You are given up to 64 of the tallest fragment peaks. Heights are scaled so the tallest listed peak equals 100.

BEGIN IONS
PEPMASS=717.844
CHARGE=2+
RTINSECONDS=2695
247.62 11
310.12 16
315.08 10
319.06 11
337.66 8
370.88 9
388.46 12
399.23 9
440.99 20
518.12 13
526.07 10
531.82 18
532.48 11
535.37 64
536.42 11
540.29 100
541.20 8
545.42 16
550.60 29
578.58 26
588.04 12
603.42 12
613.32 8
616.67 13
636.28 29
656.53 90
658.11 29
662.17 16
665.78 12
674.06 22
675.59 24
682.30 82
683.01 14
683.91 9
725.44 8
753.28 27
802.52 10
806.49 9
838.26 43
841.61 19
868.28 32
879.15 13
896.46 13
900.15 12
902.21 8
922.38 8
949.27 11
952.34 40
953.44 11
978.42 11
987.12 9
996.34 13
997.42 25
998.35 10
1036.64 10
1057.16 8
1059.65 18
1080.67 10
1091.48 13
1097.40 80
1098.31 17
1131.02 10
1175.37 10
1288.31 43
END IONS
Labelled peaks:
y4 535.37
y5 +F 682.30
y7 +DA 868.28
y8 +Q 996.34
y9 +T 1097.40
y10^2 +C(pam) 636.28
b7 900.15
b9 +FQ 1175.37
b10 +I 1288.31
y4-NH3 518.12
y8-H2O 978.42
y9-H2O^2 540.29
a2 310.12
y6 or b6 753.28
y4+i 536.42
y9+i 1098.31
Putative peptide: YC(pam)TQDAFFQIK (90%)
Mods: propionamide on C2; Matched intensity: 42%; Protein match: Delta(3,5)-Delta(2,4)-dienoyl-CoA isomerase, mitochondrial (Ech1, O35459); Taxon: Mus musculus; Observed mass: 1433.673 Da

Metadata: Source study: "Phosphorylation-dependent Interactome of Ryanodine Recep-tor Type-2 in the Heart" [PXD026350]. The sample is from Mus musculus. Experimental condition: material: heart ventricle lysate. Digested with trypsin. Peptides were fragmented with CID and the spectra were recorded on LTQ Orbitrap Discovery. Low-resolution MS/MS; allow 0.5 m/z on fragment masses.